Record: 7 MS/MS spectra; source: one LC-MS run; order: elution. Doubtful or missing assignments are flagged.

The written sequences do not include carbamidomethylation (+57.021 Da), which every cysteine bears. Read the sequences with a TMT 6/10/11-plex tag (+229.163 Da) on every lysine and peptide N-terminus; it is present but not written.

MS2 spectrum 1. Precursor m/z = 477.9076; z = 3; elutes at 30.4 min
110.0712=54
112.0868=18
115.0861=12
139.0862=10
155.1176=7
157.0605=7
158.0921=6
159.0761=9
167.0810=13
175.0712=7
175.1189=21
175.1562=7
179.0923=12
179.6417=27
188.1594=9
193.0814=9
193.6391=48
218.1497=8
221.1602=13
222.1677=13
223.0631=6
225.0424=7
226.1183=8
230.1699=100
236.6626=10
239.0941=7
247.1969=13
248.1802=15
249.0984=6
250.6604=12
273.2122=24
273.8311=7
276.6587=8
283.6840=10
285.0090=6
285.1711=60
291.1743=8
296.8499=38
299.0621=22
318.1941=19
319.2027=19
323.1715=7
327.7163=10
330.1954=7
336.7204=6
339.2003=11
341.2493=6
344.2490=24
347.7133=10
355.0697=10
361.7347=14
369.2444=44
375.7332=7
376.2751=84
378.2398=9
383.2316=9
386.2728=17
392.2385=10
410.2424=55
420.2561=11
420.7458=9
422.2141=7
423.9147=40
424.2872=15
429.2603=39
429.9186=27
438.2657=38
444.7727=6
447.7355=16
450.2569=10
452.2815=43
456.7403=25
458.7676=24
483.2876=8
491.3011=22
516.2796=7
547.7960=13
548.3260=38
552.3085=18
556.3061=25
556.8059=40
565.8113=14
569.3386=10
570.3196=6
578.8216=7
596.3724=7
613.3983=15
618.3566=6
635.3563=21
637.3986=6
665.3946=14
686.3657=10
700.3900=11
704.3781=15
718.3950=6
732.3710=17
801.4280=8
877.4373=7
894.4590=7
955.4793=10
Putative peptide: RM[+15.9949]PS[+79.9663]SGDK (90%) or RM[+15.9949]PSS[+79.9663]GDK (5%)
Elemental formula: C50[13C]8H101N14[15N]2O21PS; Intensity explained: 22%; Bonds covered: 5 of 7; From protein: Macrophage immunometabolism regulator (MACIR, Q96GV9); Residues: 129-136; Order not fixed by the main ion series: M2-S4
Fragment assignments, taking the likeliest candidate: 230.1699 -> tag ion; 376.2751 -> y1; 193.6391 -> b1++; 548.3260 -> y3; 491.3011 -> y2; 635.3563 -> y4; 112.0868 -> R-NH3 immonium; 386.2728 -> b1; 704.3781 -> y5-H3PO4; 801.4280 -> y6-H3PO4; 422.2141 -> b6-H3PO4++; 516.2796 -> b2-NH3

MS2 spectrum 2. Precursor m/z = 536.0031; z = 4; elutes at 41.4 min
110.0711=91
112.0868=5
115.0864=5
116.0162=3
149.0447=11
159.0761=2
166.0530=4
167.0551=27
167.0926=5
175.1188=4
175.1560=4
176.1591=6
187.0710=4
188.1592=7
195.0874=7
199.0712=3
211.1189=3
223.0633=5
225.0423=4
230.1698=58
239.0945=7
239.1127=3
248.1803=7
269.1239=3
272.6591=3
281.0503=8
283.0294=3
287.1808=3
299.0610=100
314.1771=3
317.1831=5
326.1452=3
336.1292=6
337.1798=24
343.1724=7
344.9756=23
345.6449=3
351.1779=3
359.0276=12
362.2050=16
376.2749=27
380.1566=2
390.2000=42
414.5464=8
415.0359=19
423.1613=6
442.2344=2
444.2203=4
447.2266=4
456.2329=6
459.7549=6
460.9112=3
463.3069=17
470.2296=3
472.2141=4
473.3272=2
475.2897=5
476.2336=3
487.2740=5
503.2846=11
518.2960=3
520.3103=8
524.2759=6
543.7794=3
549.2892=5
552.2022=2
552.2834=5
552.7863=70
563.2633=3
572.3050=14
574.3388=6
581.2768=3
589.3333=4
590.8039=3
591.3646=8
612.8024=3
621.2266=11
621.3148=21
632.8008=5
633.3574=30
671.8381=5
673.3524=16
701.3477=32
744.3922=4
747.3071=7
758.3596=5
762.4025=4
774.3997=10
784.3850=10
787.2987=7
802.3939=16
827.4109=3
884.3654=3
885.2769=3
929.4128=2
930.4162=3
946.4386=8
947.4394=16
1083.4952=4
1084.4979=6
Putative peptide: CLS[+79.9663]ETHGEREPCK (99%)
Elemental formula: C79[13C]8H144N23[15N]2O31PS2; Intensity explained: 50%; Bonds covered: 10 of 12; From protein: E3 SUMO-protein ligase CBX4 (CBX4, O00257); Residues: 413-425; Order not fixed by the main ion series: S3-E4, P11-C12
Fragment assignments: 110.0711 -> H immonium; 552.7863 -> y7++; 230.1698 -> tag ion; 390.2000 -> b1; 701.3477 -> b4-H3PO4; 633.3574 -> y3; 376.2749 -> y1; 621.3148 -> y8++; 362.2050 -> a1; 802.3939 -> b5-H3PO4; 572.3050 -> b3-H3PO4; 503.2846 -> b2; 414.5464 -> y8+++; 195.0874 -> internal HG; 343.1724 -> internal GER; 459.7549 -> y5++; 524.2759 -> y6++; 671.8381 -> y9++; 317.1831 -> y3++; 475.2897 -> a2; 167.0926 -> internal HG-CO; 112.0868 -> R-NH3 immonium; 762.4025 -> y4; 187.0710 -> internal GE; 744.3922 -> y4-H2O; 472.2141 -> internal GERE; 211.1189 -> internal TH-CO; 239.1127 -> internal TH; 827.4109 -> y12-H3PO4++; 543.7794 -> y7-H2O++; 612.8024 -> y8-NH3++; 563.2633 -> b8-H3PO4++; 470.2296 -> b6-H3PO4++; 518.2960 -> y2-H2O; 159.0761 -> internal GE-CO

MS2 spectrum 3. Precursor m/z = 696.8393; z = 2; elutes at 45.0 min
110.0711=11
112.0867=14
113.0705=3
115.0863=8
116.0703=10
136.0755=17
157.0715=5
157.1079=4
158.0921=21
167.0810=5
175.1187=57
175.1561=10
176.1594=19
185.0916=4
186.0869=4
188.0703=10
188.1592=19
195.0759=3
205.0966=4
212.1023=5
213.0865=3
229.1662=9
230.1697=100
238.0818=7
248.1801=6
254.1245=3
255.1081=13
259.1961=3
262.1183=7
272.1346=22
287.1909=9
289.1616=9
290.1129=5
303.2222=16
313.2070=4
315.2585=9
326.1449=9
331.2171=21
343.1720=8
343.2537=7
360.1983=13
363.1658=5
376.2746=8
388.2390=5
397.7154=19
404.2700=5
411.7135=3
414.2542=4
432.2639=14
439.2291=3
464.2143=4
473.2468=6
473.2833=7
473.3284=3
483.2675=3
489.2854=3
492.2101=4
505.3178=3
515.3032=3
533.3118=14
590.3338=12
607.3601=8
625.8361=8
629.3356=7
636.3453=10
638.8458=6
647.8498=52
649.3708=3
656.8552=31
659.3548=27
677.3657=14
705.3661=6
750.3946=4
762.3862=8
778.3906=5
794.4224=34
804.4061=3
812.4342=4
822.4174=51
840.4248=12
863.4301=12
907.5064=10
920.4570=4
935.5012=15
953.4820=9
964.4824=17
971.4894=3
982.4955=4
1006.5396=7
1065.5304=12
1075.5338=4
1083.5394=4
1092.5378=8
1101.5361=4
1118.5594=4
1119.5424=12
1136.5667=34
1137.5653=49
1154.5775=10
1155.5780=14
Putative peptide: TTTGS[+79.9663]YIANR (99%)
Elemental formula: C53[13C]4H95N15[15N]O22P; Intensity explained: 48%; Bonds covered: 9 of 9; From protein: Proteasome subunit beta type-6 (PSMB6, P28072); Residues: 54-63; Order not fixed by the main ion series: none
Fragment assignments: 230.1697 -> tag ion; 175.1187 -> y1; 647.8498 -> p-H3PO4++; 822.4174 -> b6-H3PO4; 659.3548 -> b5-H3PO4; 272.1346 -> y2-NH3; 158.0921 -> y1-NH3; 331.2171 -> b1; 964.4824 -> y9-H3PO4; 136.0755 -> Y immonium; 303.2222 -> a1; 935.5012 -> b7-H3PO4; 533.3118 -> b3; 432.2639 -> b2; 112.0867 -> R-NH3 immonium; 360.1983 -> y3; 863.4301 -> y8-H3PO4; 590.3338 -> b4; 636.3453 -> y5; 289.1616 -> y2; 762.3862 -> y7-H3PO4; 343.1720 -> y3-NH3; 473.2833 -> y4; 1006.5396 -> b8-H3PO4; 705.3661 -> y6-H3PO4; 404.2700 -> a2; 157.1079 -> y1-H2O; 414.2542 -> b2-H2O; 515.3032 -> b3-H2O; 505.3178 -> a3

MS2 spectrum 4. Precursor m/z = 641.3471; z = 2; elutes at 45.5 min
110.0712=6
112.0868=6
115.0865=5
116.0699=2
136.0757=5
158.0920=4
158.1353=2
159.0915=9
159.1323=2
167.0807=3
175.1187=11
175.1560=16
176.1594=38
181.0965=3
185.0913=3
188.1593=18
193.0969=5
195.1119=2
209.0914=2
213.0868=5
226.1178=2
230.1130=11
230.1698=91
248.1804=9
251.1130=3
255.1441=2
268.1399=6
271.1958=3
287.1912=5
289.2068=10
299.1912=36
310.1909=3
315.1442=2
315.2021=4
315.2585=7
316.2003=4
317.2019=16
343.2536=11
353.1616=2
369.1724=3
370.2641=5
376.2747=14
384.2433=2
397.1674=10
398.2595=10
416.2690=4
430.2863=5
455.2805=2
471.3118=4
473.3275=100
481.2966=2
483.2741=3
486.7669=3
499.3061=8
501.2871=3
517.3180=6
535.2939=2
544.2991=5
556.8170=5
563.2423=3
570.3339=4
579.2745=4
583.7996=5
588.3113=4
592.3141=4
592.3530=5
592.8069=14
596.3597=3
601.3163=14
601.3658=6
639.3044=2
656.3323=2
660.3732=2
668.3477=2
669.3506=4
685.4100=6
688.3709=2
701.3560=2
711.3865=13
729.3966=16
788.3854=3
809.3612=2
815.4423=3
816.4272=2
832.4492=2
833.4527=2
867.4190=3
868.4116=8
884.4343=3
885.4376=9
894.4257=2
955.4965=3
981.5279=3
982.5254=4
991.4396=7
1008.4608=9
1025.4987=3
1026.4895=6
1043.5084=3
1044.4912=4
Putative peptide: SVT[+79.9663]PDPK (70%) or S[+79.9663]VTPDPK (25%)
From protein: Death effector domain-containing protein (DEDD, O75618); Residues: 182-188
Fragment assignments, taking the likeliest candidate: 473.3275 -> y2; 230.1698 -> tag ion; 317.2019 -> b1; 376.2747 -> y1; 711.3865 -> b5-H3PO4; 289.2068 -> a1; 398.2595 -> b2-H2O; 499.3061 -> b3-H3PO4; 685.4100 -> y4; 592.3530 -> p-H3PO4++; 416.2690 -> b2; 579.2745 -> b3-H2O; 596.3597 -> b4-H3PO4; 809.3612 -> b5

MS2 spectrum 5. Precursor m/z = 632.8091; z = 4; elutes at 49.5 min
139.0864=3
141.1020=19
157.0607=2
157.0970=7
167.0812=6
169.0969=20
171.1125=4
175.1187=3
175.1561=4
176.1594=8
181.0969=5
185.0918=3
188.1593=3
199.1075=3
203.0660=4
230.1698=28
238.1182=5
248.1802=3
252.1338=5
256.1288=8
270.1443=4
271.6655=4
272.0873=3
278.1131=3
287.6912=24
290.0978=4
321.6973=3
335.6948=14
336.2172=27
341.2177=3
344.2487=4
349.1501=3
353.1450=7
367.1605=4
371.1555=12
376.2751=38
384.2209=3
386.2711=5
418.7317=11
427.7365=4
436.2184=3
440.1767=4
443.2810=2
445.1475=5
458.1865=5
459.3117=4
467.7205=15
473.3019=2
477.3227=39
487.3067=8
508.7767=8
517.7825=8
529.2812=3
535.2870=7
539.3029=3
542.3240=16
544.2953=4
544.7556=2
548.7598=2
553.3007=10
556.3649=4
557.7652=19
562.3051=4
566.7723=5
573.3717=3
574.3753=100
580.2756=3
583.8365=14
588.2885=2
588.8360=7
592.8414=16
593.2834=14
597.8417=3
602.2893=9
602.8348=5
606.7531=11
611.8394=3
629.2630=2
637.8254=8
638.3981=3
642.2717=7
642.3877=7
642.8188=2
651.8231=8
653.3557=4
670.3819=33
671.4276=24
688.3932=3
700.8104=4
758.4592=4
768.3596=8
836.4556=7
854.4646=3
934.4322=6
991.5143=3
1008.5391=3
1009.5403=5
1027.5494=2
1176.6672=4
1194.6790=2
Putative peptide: RSS[+79.9663]QPS[+79.9663]PTAVPASDSPPTK (80%) or RSS[+79.9663]QPSPT[+79.9663]AVPASDSPPTK (10%) or RS[+79.9663]SQPS[+79.9663]PTAVPASDSPPTK (5%)
From protein: MAP7 domain-containing protein 1 (MAP7D1, Q3KQU3); Residues: 111-129
Fragment assignments, taking the likeliest candidate: 574.3753 -> y3; 477.3227 -> y2; 376.2751 -> y1; 670.3819 -> b4-H3PO4; 230.1698 -> tag ion; 336.2172 -> y4++; 287.6912 -> y3++; 671.4276 -> y4; 169.0969 -> internal PA; 141.1020 -> internal PA-CO; 542.3240 -> b3-H3PO4; 467.7205 -> b6-H3PO4++; 335.6948 -> b4-H3PO4++; 371.1555 -> internal PASD; 606.7531 -> b8-H2O++; 602.2893 -> b9-H3PO4++; 768.3596 -> b4; 651.8231 -> b10-H3PO4++; 256.1288 -> internal PAS; 642.2717 -> b9-H2O++; 157.0970 -> internal SP-CO; 167.0812 -> internal SP-H2O; 934.4322 -> b6-H3PO4; 566.7723 -> b8-H3PO4++; 458.1865 -> internal PASDS; 252.1338 -> internal PTA-H2O; 386.2711 -> b1; 238.1182 -> internal PAS-H2O; 181.0969 -> internal PT-H2O; 203.0660 -> internal SD; 556.3649 -> y3-H2O; 171.1125 -> internal AV; 270.1443 -> internal PTA; 290.0978 -> internal SDS; 758.4592 -> y5; 271.6655 -> b3-H3PO4++; 459.3117 -> y2-H2O; 700.8104 -> b10++; 199.1075 -> internal PT; 272.0873 -> internal SDS-H2O; 185.0918 -> internal SP; 384.2209 -> b5-H3PO4++; 473.3019 -> b2

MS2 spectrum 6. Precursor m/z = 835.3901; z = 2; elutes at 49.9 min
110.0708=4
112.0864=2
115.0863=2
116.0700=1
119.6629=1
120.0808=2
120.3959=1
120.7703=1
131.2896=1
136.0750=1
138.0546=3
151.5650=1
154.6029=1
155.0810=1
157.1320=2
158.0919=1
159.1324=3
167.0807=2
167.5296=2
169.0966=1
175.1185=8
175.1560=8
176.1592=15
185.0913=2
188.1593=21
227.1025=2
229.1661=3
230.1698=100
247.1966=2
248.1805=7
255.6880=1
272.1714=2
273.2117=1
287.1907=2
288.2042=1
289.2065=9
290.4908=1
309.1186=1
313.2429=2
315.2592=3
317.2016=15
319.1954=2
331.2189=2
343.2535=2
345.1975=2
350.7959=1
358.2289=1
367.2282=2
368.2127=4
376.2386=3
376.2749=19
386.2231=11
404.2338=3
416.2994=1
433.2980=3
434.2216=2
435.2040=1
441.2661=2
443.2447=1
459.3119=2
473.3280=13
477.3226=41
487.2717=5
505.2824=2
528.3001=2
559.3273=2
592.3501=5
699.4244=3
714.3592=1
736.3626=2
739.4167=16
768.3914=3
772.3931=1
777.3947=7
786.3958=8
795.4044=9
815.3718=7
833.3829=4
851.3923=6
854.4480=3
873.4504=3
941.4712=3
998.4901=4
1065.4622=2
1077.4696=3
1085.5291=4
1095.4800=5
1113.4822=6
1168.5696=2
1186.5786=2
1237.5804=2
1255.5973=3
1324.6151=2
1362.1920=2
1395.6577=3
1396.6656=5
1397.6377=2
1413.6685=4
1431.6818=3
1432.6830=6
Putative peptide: SSTS[+79.9663]GSDFDTK (45%) or SST[+79.9663]SGSDFDTK (35%) or SS[+79.9663]TSGSDFDTK (20%)
From protein: Transcriptional regulator ATRX (ATRX, P46100); Residues: 783-793
Fragment assignments, taking the likeliest candidate: 230.1698 -> tag ion; 477.3226 -> y2; 376.2749 -> y1; 739.4167 -> y4; 317.2016 -> b1; 386.2231 -> b2-H2O; 289.2065 -> a1; 786.3958 -> p-H3PO4++; 592.3501 -> y3; 487.2717 -> b3-H2O; 1095.4800 -> b9-H3PO4; 998.4901 -> y7; 833.3829 -> b7-H3PO4; 404.2338 -> b2; 1255.5973 -> y10-H3PO4; 941.4712 -> y6; 376.2386 -> a2; 854.4480 -> y5; 459.3119 -> y2-H2O; 505.2824 -> b3; 120.0808 -> F immonium; 1168.5696 -> y9-H3PO4

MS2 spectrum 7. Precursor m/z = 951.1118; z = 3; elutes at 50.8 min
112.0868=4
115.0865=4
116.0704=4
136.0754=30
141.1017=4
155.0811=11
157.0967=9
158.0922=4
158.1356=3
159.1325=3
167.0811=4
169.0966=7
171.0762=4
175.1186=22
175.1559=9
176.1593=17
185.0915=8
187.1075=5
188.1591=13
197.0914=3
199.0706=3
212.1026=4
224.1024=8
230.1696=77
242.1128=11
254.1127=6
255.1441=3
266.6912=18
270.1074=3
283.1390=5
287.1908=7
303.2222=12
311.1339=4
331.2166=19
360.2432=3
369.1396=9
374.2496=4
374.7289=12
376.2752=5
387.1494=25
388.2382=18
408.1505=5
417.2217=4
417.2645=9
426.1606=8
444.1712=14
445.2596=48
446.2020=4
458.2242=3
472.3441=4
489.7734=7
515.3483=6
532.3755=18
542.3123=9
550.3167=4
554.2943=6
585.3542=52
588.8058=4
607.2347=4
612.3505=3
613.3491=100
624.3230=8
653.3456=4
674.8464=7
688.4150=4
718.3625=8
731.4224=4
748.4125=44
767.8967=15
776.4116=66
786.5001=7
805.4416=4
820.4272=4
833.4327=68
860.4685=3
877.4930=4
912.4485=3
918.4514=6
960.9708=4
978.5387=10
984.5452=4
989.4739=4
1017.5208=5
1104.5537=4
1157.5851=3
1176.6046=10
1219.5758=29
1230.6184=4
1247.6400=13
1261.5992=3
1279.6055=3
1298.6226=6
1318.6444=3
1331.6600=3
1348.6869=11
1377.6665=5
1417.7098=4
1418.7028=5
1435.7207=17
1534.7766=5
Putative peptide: TGGPAYGPSSDVSTAS[+79.9663]ETESEKR (90%)
Elemental formula: C110[13C]8H190N29[15N]2O48P; Intensity explained: 81%; Bonds covered: 17 of 22; From protein: RNA-binding protein FXR2 (FXR2, P51116); Residues: 438-460; Order not fixed by the main ion series: P8-S9, S13-S16, S20-E21
Fragment assignments: 613.3491 -> b5; 230.1696 -> tag ion; 833.4327 -> b7; 776.4116 -> b6; 585.3542 -> a5; 445.2596 -> b3; 748.4125 -> a6; 136.0754 -> Y immonium; 1219.5758 -> b11; 387.1494 -> internal PSSD; 175.1186 -> y1; 331.2166 -> b1; 388.2382 -> b2; 266.6912 -> y2++; 532.3755 -> y2; 1435.7207 -> y11-H3PO4; 767.8967 -> y12-H3PO4++; 1247.6400 -> y9-H3PO4; 303.2222 -> a1; 374.7289 -> y4++; 155.0811 -> internal GP; 1348.6869 -> y10-H3PO4; 242.1128 -> internal GPS; 1176.6046 -> y8-H3PO4; 978.5387 -> y6; 542.3123 -> b4; 417.2645 -> a3; 157.0967 -> internal PS-CO; 224.1024 -> internal GPS-H2O; 185.0915 -> internal PS; 718.3625 -> y11-H3PO4++; 624.3230 -> y9-H3PO4++; 674.8464 -> y10-H3PO4++; 489.7734 -> y6++; 169.0966 -> internal PA; 515.3483 -> y2-NH3; 918.4514 -> p-H3PO4+++; 554.2943 -> y7++; 1017.5208 -> b9; 283.1390 -> internal GGPA; 187.1075 -> internal VS; 1534.7766 -> y12-H3PO4; 1104.5537 -> b10; 167.0811 -> internal PS-H2O; 960.9708 -> y16-H3PO4++; 212.1026 -> internal GGP; 731.4224 -> y4-NH3; 805.4416 -> a7; 158.0922 -> y1-NH3; 989.4739 -> y17-H3PO4++; 588.8058 -> y8-H3PO4++; 141.1017 -> internal PA-CO; 112.0868 -> R-NH3 immonium; 877.4930 -> y5; 1318.6444 -> b12; 360.2432 -> a2; 860.4685 -> y5-NH3; 912.4485 -> y15-H3PO4++

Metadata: organism=Homo sapiens. The sample: strain: KKU-100; material: biliary tract cancer cells; extract: IMAC phosphopeptide enrichment. The digest was prepared with trypsin. The instrument was Q Exactive.